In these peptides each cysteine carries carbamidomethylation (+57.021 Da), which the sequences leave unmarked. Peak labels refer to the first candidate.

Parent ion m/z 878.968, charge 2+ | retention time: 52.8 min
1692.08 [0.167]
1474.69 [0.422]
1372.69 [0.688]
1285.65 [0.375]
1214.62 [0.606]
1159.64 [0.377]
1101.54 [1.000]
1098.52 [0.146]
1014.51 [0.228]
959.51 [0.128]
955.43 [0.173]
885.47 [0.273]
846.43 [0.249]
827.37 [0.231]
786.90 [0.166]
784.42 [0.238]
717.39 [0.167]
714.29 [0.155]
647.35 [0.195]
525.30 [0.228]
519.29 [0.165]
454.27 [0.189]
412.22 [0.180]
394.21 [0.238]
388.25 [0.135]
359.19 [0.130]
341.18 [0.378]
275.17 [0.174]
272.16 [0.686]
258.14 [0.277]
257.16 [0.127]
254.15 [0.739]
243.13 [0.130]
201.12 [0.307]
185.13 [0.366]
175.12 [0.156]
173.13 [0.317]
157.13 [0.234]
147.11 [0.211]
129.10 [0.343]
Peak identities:
129.10  y1-H2O
147.11  y1
157.13  a2
173.13  int SL-CO
185.13  b2
201.12  int SL
254.15  b3-H2O
257.16  y2-H2O
258.14  y2-NH3
272.16  b3
275.17  y2
359.19  int ASLS
388.25  y3
454.27  b5-H2O
519.29  y4
525.30  b6-H2O
647.35  y5
784.42  y6
786.90  y14^2
885.47  y7
1014.51  y8
1101.54  y9
1214.62  y10
1285.65  y11
1372.69  y12
Best match: IASLSALSETHQMLQK
Probability: 0.99
Also possible: nothing close
PTMs: none; Chemical formula: C75H129N21O25S; Theoretical neutral mass: 1755.9189 Da; Explained intensity: 72%; Bond coverage: 14 of 15; Protein match: Short-chain specific acyl-CoA dehydrogenase, mitochondrial (Arc42, Q9VDT1); Location: 21-36; Termini: one end was not made by the enzyme

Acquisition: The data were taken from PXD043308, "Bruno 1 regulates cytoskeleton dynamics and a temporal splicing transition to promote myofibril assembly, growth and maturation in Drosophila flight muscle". The sample was taken from Drosophila melanogaster. Sample conditions: material: flight muscle. Proteolytic enzyme: trypsin. For these measurements the instrument was Q Exactive HF and fragmentation was done by HCD.